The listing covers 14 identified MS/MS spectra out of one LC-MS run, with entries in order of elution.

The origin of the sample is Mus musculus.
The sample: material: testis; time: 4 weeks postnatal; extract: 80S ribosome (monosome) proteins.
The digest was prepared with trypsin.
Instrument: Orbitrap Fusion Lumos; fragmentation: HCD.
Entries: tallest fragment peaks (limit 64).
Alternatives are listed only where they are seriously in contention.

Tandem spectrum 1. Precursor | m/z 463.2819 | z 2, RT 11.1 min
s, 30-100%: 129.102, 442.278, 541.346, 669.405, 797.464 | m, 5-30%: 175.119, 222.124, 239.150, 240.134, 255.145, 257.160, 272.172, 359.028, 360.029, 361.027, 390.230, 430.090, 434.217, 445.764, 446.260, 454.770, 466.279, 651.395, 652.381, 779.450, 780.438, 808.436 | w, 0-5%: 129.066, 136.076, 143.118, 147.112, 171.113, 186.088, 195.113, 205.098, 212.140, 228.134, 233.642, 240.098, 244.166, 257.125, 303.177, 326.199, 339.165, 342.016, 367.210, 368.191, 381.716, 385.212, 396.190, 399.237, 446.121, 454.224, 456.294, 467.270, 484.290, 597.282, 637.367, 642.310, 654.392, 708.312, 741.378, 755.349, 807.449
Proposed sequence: KQQVGIPR 0.99
Cleavages seen: 6 of 7 | Stretches of unproven order: G5-I6
Annotation: 143.12 -> int. GI-CO, 171.11 -> int. GI, 175.12 -> y1, 228.13 -> int. QV, 233.64 -> b4-H2O²⁺, 239.15 -> b2-H2O, 240.13 -> b2-NH3, 255.15 -> y2-NH3, 257.13 -> int. QQ, 257.16 -> b2, 272.17 -> y2, 367.21 -> b3-H2O, 368.19 -> b3-NH3, 399.24 -> y7²⁺, 442.28 -> y4, 454.77 -> precursor-NH3²⁺, 456.29 -> a4, 466.28 -> b4-H2O, 484.29 -> b4, 541.35 -> y5, 637.37 -> b6-NH3, 652.38 -> y6-NH3, 654.39 -> b6, 669.41 -> y6, 780.44 -> y7-NH3, 797.46 -> y7

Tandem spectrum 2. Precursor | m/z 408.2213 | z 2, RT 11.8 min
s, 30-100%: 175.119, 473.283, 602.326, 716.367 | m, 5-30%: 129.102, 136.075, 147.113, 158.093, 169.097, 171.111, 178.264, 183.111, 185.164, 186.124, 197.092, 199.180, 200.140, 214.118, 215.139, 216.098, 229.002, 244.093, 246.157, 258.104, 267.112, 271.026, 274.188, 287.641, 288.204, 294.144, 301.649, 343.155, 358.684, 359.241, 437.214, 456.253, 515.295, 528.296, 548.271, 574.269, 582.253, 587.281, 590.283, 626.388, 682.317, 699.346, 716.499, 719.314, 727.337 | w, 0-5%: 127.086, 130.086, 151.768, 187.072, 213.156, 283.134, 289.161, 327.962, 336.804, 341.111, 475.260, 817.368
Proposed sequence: VNENLAR 0.99
Cleavages seen: 6 of 6 | Stretches of unproven order: none
Annotation: 158.09 -> y1-NH3, 175.12 -> y1, 186.12 -> a2, 197.09 -> b2-NH3, 214.12 -> b2, 216.10 -> int. NE-CO, 244.09 -> int. NE, 246.16 -> y2, 358.68 -> y6²⁺, 359.24 -> y3, 456.25 -> y4-NH3, 473.28 -> y4, 602.33 -> y5, 699.35 -> y6-NH3, 716.37 -> y6

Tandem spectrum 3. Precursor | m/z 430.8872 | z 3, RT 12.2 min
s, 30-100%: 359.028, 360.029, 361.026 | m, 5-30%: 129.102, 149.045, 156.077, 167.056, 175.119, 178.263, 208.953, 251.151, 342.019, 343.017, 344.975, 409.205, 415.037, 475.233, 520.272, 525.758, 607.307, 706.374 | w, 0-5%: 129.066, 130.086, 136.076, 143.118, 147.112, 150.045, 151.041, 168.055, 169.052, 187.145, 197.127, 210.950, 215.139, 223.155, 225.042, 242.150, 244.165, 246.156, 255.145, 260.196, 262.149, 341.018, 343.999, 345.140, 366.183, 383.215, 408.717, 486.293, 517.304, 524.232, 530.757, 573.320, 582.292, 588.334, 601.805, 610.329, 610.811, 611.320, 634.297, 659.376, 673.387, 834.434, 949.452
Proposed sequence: QLEVDVSC[+57.0215]GKR 0.90
Cleavages seen: 5 of 10 | Stretches of unproven order: Q1-L2, E3-D5, C8-K10
Annotation: 175.12 -> y1, 242.15 -> b2, 520.27 -> y4, 607.31 -> y5, 706.37 -> y6

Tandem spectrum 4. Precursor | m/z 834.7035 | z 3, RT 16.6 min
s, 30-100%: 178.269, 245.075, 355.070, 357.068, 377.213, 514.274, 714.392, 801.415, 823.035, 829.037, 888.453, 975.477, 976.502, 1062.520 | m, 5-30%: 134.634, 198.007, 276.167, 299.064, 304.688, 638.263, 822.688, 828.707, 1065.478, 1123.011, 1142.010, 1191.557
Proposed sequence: GGSGGGSDKAGYTTDESSSSSLHTTR 0.90
Cleavages seen: 10 of 25 | Stretches of unproven order: G1-G6, S7-D15, S21-L22, T25-R26
Annotation: 245.08 -> int. DE, 276.17 -> y2, 377.21 -> y3, 514.27 -> y4, 714.39 -> y6, 801.42 -> y7, 828.71 -> precursor-H2O³⁺, 829.04 -> precursor-NH3³⁺, 888.45 -> y8, 975.48 -> y9, 1062.52 -> y10, 1065.48 -> y20²⁺, 1142.01 -> y23-H2O²⁺, 1191.56 -> y11

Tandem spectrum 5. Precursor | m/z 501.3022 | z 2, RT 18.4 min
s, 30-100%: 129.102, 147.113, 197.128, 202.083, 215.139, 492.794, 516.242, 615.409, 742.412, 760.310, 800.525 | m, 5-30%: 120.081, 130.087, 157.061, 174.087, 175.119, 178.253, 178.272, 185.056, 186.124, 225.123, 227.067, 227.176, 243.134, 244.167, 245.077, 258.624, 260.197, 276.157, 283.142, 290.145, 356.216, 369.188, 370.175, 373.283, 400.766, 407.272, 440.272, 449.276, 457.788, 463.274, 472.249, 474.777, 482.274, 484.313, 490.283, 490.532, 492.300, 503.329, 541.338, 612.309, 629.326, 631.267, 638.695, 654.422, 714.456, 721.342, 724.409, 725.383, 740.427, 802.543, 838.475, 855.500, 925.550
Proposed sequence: SNGKIELIK 0.99
Cleavages seen: 6 of 8 | Stretches of unproven order: G3-K4, I5-E6
Annotation: 129.10 -> y1-H2O, 130.09 -> y1-NH3, 147.11 -> y1, 174.09 -> a2, 185.06 -> b2-NH3, 186.12 -> int. GK, 202.08 -> b2, 215.14 -> int. IE-CO, 225.12 -> int. IE-H2O, 227.18 -> int. LI, 243.13 -> int. IE, 260.20 -> y2, 356.22 -> int. IEL, 369.19 -> b4-H2O, 370.18 -> b4-NH3, 373.28 -> y3, 400.77 -> y7²⁺, 449.28 -> y8-NH3²⁺, 457.79 -> y8²⁺, 482.27 -> b5-H2O, 484.31 -> y4-H2O, 492.30 -> precursor-H2O²⁺, 492.79 -> precursor-NH3²⁺, 615.41 -> y5, 629.33 -> b6, 725.38 -> b7-NH3, 742.41 -> b7, 800.53 -> y7, 838.48 -> b8-NH3, 855.50 -> b8

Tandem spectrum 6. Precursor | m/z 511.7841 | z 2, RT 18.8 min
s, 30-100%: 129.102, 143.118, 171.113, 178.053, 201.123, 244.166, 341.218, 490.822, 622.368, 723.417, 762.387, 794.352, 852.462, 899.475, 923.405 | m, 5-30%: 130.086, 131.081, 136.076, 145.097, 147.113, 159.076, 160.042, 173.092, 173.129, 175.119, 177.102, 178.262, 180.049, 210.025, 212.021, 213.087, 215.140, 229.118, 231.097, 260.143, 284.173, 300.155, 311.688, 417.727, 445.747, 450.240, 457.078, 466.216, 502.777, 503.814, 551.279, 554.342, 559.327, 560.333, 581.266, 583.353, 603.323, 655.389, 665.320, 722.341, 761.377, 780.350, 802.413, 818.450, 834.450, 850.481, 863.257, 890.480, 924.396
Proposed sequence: GLETPLQHK 0.99
Cleavages seen: 5 of 8 | Stretches of unproven order: G1-L2, P5-Q7
Annotation: 129.10 -> y1-H2O, 130.09 -> y1-NH3, 143.12 -> a2, 147.11 -> y1, 171.11 -> b2, 284.17 -> y2, 300.16 -> b3, 311.69 -> y5²⁺, 417.73 -> y7-H2O²⁺, 502.78 -> precursor-H2O²⁺, 622.37 -> y5, 723.42 -> y6, 834.45 -> y7-H2O, 852.46 -> y7

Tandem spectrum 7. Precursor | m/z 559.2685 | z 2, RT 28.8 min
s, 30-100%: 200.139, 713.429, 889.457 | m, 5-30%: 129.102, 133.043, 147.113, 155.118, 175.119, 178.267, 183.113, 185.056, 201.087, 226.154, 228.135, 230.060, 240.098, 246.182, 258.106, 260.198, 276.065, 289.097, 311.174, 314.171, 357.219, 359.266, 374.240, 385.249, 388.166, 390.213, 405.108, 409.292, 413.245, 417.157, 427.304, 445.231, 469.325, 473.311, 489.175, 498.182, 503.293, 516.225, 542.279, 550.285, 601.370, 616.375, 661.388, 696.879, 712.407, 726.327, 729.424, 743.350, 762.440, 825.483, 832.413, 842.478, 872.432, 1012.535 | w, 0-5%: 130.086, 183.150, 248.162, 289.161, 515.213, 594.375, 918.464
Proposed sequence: C[+57.0215]DEPILTNR 0.99
Cleavages seen: 7 of 8 | Stretches of unproven order: C1-D2
Annotation: 133.04 -> a1, 175.12 -> y1, 276.07 -> b2, 289.16 -> y2, 357.22 -> y6²⁺, 390.21 -> y3, 405.11 -> b3, 503.29 -> y4, 616.38 -> y5, 713.43 -> y6, 842.48 -> y7
Probably co-isolated: NIC[+57.0215]QQVNIK, 2+, precursor 558.79. Ions: 147.11 -> y1, 228.14 -> b2, 260.20 -> y2, 374.24 -> y3, 388.17 -> b3, 473.31 -> y4, 516.23 -> b4, 601.37 -> y5, 729.42 -> y6, 743.35 -> b6, 889.46 -> y7

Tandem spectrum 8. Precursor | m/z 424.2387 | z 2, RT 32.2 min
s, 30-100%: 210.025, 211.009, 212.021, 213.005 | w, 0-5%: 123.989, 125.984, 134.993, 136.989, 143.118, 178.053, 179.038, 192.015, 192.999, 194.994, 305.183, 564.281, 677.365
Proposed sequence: GILC[+57.0215]VTGK 0.90
Cleavages seen: 3 of 7 | Stretches of unproven order: G1-I2, C4-V5, T6-K8
Annotation: 143.12 -> a2, 305.18 -> y3, 564.28 -> y5, 677.37 -> y6

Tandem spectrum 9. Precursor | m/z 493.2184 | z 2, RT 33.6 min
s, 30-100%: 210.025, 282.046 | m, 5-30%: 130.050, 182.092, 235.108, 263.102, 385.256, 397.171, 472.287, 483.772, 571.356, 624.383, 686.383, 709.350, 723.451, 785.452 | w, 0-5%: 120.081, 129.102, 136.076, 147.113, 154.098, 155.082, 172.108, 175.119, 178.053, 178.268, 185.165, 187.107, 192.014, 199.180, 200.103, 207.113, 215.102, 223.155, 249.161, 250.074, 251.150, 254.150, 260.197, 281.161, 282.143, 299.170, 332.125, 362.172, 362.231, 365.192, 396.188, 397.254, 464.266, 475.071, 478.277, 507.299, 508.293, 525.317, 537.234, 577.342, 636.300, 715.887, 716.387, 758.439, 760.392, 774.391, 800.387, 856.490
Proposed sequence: DSFVMSDGK 0.85
Cleavages seen: 3 of 8 | Stretches of unproven order: D1-F3, M5-G8
Annotation: 120.08 -> F immonium, 129.10 -> y1-H2O, 147.11 -> y1, 187.11 -> y2-NH3, 332.13 -> b3-H2O, 537.23 -> y5, 636.30 -> y6

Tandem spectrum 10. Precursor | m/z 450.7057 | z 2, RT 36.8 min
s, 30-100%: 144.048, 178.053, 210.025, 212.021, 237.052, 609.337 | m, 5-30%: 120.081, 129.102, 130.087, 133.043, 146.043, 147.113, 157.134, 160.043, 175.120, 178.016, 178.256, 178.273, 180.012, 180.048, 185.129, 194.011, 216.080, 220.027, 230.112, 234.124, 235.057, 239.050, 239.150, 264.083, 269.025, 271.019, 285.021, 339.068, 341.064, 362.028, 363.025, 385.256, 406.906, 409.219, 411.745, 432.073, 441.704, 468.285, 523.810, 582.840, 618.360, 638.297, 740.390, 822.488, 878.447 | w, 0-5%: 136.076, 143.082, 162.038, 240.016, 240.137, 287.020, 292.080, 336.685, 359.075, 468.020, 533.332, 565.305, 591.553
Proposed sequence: C[+57.0215]MTVSFR 0.90
Cleavages seen: 3 of 6 | Stretches of unproven order: C1-M2, T3-V4, S5-F6
Annotation: 120.08 -> F immonium, 133.04 -> a1, 175.12 -> y1, 264.08 -> a2, 292.08 -> b2, 409.22 -> y3, 441.70 -> precursor-H2O²⁺, 609.34 -> y5

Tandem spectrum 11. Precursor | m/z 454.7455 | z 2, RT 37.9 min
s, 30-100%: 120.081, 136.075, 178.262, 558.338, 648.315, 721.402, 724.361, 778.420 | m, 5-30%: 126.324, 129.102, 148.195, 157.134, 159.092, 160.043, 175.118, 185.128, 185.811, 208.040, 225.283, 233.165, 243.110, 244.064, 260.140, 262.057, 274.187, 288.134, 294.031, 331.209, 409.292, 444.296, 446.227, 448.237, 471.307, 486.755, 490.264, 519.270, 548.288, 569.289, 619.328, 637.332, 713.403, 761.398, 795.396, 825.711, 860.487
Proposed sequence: LASFTDVR 0.99
Cleavages seen: 6 of 7 | Stretches of unproven order: T5-D6
Annotation: 120.08 -> F immonium, 157.13 -> a2, 175.12 -> y1, 185.13 -> b2, 274.19 -> y2, 446.23 -> precursor-NH3²⁺, 490.26 -> y4, 637.33 -> y5, 724.36 -> y6, 795.40 -> y7
Probably co-isolated: MGYNIGVR, 2+, precursor 455.23. Ions: 331.21 -> y3, 558.34 -> y5, 721.40 -> y6, 778.42 -> y7

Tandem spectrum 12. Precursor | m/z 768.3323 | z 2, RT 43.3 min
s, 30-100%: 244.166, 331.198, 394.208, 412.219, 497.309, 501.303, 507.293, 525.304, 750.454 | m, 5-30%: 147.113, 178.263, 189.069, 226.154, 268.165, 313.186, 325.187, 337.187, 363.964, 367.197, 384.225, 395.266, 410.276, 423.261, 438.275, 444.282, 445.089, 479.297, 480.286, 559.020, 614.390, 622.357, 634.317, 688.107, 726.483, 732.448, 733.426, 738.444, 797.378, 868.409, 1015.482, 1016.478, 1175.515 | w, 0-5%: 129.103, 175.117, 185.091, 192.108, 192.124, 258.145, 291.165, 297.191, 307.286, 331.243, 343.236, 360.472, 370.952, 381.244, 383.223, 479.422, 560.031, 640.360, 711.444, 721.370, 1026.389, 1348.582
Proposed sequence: GMATC[+57.0215]FAYGQTGSGK 0.90
Cleavages seen: 8 of 14 | Stretches of unproven order: G1-M2, A3-T4, G9-G12, S13-G14
Annotation: 129.10 -> y1-H2O, 147.11 -> y1, 189.07 -> b2, 291.17 -> y3, 634.32 -> y7, 797.38 -> y8, 868.41 -> y9, 1015.48 -> y10, 1016.48 -> y10 iso1, 1175.52 -> y11

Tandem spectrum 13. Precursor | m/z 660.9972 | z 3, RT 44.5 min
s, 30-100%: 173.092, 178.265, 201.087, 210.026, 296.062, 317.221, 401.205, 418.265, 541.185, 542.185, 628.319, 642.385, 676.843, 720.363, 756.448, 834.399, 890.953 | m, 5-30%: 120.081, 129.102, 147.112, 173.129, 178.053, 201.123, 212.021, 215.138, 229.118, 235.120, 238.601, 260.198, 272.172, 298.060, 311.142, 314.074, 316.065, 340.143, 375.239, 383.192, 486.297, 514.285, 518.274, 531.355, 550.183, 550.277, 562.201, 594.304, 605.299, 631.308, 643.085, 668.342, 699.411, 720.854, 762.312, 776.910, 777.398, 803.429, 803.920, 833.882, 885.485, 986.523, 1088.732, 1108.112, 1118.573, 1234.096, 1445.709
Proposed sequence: AELDLSPHGGGLFHGSSATK 0.90
Cleavages seen: 9 of 19 | Stretches of unproven order: A1-E2, L3-D4, G9-L12, F13-H14, G15-T19
Annotation: 120.08 -> F immonium, 129.10 -> y1-H2O, 147.11 -> y1, 173.09 -> a2, 201.09 -> b2, 550.28 -> y6, 594.30 -> y18³⁺, 628.32 -> y13²⁺, 676.84 -> y14²⁺, 720.36 -> y15²⁺, 776.91 -> y16²⁺, 834.40 -> y8, 890.95 -> y18²⁺, 986.52 -> y10-H2O, 1118.57 -> y12

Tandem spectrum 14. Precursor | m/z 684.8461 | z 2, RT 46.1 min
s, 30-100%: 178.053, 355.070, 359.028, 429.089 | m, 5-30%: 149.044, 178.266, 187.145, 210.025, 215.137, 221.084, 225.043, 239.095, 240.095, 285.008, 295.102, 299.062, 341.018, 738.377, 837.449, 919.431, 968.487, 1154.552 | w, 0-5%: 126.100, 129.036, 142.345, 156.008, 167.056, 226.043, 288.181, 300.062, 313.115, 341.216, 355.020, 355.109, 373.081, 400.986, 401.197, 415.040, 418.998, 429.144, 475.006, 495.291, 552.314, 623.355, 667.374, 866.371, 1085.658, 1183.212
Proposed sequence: TLGEMVDAGPGPPK 0.90
Cleavages seen: 8 of 13 | Stretches of unproven order: T1-L2, G3-E4, P10-G11, P12-K14
Annotation: 187.15 -> a2, 215.14 -> b2, 341.22 -> y3, 401.20 -> b4, 495.29 -> y5, 552.31 -> y6, 623.36 -> y7, 738.38 -> y8, 837.45 -> y9, 968.49 -> y10, 1154.55 -> y12